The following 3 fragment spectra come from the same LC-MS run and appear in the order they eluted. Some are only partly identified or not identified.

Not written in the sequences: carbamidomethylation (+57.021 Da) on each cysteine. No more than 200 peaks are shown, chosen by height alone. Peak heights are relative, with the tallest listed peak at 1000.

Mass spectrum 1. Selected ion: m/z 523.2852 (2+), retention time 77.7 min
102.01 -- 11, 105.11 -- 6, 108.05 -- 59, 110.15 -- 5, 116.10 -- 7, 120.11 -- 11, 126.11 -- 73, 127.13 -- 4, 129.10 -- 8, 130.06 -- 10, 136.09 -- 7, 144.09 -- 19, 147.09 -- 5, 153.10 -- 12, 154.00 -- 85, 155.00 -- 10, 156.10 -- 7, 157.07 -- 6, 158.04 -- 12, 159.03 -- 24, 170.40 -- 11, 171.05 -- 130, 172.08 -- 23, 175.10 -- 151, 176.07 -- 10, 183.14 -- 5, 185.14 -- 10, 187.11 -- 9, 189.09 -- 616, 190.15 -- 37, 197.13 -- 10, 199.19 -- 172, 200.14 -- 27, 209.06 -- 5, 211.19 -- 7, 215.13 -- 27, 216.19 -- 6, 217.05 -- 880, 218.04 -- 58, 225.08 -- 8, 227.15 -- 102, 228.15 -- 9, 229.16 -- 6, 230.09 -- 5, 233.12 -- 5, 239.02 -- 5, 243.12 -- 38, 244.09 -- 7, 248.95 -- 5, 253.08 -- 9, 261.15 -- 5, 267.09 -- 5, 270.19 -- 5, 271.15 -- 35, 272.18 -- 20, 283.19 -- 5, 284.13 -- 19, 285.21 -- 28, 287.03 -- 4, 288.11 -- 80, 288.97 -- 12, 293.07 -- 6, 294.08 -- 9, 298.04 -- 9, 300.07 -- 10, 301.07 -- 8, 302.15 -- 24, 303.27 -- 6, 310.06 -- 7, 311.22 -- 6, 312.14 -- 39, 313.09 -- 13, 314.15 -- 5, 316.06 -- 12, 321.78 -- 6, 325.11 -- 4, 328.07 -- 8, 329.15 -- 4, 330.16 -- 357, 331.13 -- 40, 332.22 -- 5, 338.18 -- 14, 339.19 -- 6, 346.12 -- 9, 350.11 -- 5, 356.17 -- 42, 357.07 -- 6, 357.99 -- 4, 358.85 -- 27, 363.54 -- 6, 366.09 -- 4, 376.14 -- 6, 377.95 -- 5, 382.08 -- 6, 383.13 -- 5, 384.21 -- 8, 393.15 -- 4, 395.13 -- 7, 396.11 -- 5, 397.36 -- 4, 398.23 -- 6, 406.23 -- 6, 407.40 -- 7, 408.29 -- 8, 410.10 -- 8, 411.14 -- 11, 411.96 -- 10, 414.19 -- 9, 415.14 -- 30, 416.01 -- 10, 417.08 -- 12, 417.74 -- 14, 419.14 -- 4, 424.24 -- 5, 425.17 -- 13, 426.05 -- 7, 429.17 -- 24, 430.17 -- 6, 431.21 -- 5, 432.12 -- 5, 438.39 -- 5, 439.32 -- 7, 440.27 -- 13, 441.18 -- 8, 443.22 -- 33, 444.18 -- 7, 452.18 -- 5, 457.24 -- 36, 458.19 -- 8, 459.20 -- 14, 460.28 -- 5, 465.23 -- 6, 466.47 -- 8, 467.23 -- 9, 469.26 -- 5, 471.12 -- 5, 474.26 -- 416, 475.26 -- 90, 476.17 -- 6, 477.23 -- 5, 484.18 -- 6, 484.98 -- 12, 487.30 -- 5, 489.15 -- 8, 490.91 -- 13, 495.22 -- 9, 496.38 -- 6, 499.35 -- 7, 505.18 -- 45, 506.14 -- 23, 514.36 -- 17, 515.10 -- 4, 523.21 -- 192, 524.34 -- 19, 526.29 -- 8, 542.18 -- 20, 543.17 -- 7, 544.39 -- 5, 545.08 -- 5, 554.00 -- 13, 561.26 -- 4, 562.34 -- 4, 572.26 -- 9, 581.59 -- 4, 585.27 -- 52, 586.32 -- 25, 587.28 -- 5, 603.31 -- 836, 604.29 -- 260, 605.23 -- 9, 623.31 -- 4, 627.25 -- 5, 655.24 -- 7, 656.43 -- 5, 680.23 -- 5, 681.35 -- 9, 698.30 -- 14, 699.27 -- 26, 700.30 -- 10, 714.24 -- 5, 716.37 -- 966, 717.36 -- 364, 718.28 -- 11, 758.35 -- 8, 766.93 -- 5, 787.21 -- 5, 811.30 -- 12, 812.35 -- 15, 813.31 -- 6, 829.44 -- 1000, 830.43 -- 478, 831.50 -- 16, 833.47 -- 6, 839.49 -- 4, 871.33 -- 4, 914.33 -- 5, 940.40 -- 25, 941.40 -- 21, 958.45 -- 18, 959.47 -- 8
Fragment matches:
- 175.10: y1 +R
- 288.11: y2 +I
- 474.26: y3 +W
- 603.31: y4 +E
- 716.37: y5 +L
- 358.85: y5++
- 829.44: y6 +L
- 217.05: b2 +SE
- 330.16: b3 +L
- 443.22: b4 +L
- 271.15: y2-NH3
- 457.24: y3-NH3
- 585.27: y4-H2O
- 699.27: y5-NH3
- 940.40: y7-H2O
- 199.19: b2-H2O
- 312.14: b3-H2O
- 189.09: a2
- 159.03: imm. W
- 444.18: b4 iso1
- 458.19: y3-NH3 iso1
- 475.26: y3 iso1
- 604.29: y4 iso1
- 700.30: y5-NH3 iso1
- 717.36: y5 iso1
- 830.43: y6 iso1
Candidate peptides:
- SELLEWIR (prob. 99%)
Formula: C48H76N12O14 | Mass error: -4.3 ppm | Intensity explained: 75% | Termini: one end was not made by the enzyme

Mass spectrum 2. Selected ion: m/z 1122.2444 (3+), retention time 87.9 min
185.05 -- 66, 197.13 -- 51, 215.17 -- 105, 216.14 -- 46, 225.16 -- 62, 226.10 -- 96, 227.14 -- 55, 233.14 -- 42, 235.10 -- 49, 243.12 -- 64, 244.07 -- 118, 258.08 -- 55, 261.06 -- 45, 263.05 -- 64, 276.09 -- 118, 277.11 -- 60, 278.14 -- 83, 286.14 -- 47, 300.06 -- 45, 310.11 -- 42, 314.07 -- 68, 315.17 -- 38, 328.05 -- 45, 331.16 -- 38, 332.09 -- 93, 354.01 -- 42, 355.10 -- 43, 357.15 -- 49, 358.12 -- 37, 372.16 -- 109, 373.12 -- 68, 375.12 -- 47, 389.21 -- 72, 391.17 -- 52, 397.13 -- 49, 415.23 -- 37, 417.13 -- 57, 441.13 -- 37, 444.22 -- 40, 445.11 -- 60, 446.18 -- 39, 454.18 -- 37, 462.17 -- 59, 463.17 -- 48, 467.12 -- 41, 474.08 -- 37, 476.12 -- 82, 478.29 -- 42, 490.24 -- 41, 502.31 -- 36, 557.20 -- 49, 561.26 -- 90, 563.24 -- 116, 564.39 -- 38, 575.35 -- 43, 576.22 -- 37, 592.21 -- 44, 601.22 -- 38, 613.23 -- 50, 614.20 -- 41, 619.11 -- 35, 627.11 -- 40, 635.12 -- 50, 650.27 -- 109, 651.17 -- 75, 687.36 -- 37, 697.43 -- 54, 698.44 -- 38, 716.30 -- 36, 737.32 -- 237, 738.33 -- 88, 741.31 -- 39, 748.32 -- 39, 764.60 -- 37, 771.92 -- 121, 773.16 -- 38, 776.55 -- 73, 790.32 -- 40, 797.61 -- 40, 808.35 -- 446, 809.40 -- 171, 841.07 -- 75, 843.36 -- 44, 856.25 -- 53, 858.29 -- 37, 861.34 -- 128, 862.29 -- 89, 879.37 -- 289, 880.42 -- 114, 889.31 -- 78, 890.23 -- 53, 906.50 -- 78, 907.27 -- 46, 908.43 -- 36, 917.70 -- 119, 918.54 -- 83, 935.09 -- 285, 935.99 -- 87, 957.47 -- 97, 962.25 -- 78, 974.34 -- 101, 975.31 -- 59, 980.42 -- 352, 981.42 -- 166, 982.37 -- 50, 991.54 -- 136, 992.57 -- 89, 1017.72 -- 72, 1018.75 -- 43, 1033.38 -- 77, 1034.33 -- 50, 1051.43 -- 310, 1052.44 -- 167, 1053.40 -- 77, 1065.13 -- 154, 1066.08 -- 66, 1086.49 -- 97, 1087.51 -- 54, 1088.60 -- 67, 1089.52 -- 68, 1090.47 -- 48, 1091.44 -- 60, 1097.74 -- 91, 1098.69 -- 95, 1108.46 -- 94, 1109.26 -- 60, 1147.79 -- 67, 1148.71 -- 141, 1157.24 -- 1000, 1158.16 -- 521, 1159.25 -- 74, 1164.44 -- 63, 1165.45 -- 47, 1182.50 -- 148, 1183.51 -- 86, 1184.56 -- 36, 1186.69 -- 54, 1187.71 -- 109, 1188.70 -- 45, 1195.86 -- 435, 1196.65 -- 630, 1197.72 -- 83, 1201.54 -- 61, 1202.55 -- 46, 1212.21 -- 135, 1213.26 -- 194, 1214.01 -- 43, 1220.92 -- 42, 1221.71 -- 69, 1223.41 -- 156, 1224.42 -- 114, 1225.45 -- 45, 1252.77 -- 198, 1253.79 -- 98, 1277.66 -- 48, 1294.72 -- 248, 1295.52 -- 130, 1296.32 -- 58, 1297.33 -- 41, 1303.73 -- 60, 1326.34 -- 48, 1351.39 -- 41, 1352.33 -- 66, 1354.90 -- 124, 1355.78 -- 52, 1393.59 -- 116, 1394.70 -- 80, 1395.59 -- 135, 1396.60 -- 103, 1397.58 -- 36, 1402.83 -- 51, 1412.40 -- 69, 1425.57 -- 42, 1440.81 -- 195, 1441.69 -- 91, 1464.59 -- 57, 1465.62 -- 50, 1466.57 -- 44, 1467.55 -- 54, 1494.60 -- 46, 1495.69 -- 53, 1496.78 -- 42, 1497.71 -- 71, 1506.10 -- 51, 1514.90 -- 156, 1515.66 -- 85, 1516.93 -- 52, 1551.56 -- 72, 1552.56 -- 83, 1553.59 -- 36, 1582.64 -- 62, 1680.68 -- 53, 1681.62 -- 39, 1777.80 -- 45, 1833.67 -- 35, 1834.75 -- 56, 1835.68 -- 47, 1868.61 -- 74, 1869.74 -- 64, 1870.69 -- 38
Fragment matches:
- 561.26: y5
- 1088.60: y10
- 1395.59: y13 +GHL
- 650.27: y19+++
- 1354.90: y26++
- 1440.81: y28++ +GD
- 243.12: b2 +EI
- 372.16: b3 +E
- 215.17: a2
- 861.34: b8 or y8
- 957.47: y9-NH3 or b9-NH3
- 1195.86: y23++ or b23++
- 1252.77: y24++ or b24++
- 1396.60: y13 iso1
Candidate peptides:
- EIEIGDGFLPVCSLGPGQ[Deamidated]VGHLNLGQDVSSLR (prob. 70%)
- EIEIGDGFLPVCSLGPGQVGHLNLGQDVSSLR at M+1 (prob. 5%)
- something unlisted (prob. 25%)
Either deamidation, or the instrument picked a heavier isotope.

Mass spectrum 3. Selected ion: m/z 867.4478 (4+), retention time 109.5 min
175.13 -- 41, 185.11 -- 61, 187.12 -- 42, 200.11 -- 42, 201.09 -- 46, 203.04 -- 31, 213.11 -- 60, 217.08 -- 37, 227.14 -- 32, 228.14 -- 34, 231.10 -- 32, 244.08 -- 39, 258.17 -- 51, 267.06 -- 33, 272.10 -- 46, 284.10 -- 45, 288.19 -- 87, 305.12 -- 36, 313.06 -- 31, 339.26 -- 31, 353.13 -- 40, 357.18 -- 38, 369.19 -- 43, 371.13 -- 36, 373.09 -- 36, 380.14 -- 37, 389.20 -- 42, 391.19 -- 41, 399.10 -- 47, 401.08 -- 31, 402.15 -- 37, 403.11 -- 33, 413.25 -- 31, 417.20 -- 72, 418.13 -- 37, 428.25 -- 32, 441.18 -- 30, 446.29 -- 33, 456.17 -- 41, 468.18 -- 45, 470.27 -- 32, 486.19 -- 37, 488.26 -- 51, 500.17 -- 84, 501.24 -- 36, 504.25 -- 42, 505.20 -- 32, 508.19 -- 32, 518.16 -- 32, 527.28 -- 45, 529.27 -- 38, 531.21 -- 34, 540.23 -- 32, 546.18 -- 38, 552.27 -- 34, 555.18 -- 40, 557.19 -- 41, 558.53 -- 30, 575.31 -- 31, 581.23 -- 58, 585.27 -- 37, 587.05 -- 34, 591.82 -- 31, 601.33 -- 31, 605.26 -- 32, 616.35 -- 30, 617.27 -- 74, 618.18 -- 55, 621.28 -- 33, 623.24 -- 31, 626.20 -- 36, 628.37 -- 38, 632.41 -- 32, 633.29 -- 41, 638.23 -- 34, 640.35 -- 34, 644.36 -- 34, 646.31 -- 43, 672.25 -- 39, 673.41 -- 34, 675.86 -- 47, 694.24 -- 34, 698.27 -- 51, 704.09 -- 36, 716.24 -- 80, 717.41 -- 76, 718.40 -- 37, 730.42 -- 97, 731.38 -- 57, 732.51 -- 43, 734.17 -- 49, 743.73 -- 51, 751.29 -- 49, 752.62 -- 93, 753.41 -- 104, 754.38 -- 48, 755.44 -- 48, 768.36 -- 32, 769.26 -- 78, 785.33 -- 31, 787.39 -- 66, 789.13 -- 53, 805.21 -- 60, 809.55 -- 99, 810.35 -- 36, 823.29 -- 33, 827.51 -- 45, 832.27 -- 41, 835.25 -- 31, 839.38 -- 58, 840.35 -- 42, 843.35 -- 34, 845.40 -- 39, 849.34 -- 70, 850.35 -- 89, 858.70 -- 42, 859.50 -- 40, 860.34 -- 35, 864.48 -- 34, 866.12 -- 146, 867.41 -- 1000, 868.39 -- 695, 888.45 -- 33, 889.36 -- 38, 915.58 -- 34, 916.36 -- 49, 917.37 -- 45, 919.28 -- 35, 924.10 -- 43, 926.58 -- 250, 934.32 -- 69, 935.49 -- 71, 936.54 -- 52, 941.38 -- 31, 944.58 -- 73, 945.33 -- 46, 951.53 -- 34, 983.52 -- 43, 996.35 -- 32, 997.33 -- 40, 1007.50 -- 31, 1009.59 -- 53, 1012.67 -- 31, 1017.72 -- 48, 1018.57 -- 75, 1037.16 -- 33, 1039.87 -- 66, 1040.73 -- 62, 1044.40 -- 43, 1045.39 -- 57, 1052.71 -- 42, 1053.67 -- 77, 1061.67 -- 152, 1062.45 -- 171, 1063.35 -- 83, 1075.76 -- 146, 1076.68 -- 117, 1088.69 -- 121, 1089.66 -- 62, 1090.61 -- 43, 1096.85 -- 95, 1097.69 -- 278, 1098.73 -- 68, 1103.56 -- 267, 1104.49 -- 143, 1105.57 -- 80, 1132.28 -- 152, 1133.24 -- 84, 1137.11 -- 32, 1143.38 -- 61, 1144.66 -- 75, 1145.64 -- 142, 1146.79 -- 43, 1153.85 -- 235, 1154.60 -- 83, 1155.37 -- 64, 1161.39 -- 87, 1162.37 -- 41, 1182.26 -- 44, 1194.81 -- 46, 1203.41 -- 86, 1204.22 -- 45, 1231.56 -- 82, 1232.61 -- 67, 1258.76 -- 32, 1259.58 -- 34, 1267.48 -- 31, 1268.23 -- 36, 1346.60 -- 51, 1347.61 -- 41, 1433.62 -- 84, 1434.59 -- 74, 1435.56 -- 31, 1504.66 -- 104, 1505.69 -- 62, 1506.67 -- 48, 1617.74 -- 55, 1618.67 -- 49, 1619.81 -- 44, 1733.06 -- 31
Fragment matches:
- 175.13: y1 +R
- 288.19: y2 +L
- 417.20: y3 +E
- 546.18: y4 +E
- 617.27: y5 +A
- 730.42: y6 +L
- 1103.56: y9 +PYI
- 1433.62: y12 +SDK
- 1504.66: y13 +A
- 809.55: y14++ +L
- 944.58: y16++ +R[Deamidated]I
- 1061.67: y18++ +SF
- 1096.85: y19++ +A
- 1153.85: y20++ +I
- 1203.41: y21++ +V
- 231.10: b2 +ET
- 518.16: b5 +ADT
- 633.29: b6 +D
- 734.17: b7 +T
- 805.21: b8 +A
- 934.32: b9 +E
- 1062.45: b10 +Q
- 1161.39: b11 +V
- 529.27: y4-NH3
- 213.11: b2-H2O
- 284.10: b3-H2O
- 399.10: b4-H2O
- 500.17: b5-H2O
- 716.24: b7-H2O
- 1044.40: b10-H2O
- 1045.39: b10-NH3
- 203.04: a2
- 1231.56: y10 or b23++
- 501.24: b5-H2O iso1
- 731.38: y6 iso1
- 1063.35: b10 iso1
- 1104.49: y9 iso1
- 1162.37: b11 iso1
- 1434.59: y12 iso1
- 1505.69: y13 iso1
Candidate peptides:
- ETADTDTAEQVIASFR[Deamidated]ILASDKPYILAEELR (prob. 85%)
- something unlisted (prob. 15%)
Formula: C152H244N38O54 | Mass error: +3.1 ppm | Intensity explained: 25%

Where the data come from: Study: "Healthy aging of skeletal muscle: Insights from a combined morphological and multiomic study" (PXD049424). Organism of origin: Homo sapiens. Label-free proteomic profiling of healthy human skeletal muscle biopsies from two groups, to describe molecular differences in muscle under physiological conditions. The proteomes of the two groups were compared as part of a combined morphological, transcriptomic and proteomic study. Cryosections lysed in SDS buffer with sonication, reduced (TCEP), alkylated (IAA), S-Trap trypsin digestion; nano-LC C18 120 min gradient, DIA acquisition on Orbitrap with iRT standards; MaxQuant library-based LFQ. Conditions of this sample: material: skeletal muscle biopsy; clinical group: healthy (no neuromuscular disorder); extract: whole tissue protein lysate, tryptic digest. Protein digestion was performed with trypsin. The peptide ions were fragmented by HCD; the mass spectrometer was Orbitrap Fusion Lumos. Fragment m/z values are accurate only to about 0.5.